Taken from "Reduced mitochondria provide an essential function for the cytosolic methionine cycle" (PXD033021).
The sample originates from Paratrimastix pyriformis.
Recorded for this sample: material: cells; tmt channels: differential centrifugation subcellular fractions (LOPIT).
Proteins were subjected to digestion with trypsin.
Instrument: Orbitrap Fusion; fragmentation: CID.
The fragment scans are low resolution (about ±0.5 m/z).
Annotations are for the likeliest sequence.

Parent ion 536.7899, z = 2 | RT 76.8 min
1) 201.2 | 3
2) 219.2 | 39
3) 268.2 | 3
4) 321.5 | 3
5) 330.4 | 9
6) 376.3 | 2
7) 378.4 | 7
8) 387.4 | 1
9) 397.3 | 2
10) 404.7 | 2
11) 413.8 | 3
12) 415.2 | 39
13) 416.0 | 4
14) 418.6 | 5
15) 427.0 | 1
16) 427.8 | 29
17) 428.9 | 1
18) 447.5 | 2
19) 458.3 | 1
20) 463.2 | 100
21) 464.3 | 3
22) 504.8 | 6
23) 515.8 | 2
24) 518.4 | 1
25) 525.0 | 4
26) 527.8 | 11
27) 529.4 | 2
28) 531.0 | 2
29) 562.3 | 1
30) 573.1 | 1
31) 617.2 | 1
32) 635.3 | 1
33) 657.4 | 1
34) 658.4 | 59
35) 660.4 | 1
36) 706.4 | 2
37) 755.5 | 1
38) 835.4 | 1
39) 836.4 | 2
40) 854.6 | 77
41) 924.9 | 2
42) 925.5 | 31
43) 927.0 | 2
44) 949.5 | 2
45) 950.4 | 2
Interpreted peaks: b6 = 854.6, b4 = 658.4, y4 = 415.2, y2 = 219.2, b7 = 925.5, parent-H2O^2 = 527.8, y2-H2O = 201.2, b3 = 529.4, b6-H2O = 836.4, b5 = 755.5
Candidate: [+229.1629]-VEAEPVAE
Est. probability: 0.99
Competing matches: none
Calculated mass: 1071.5651 Da; Share of listed intensity explained: 56%; Backbone bonds with an ion: 5 of 7; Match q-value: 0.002; Source protein: Nucleolar protein 56 (PAPYR_10545, A0ABQ8UBD6); Position in protein: 1315-1322; Neutral mass: 1071.565 Da; Order not shown by the fragments: V1-A3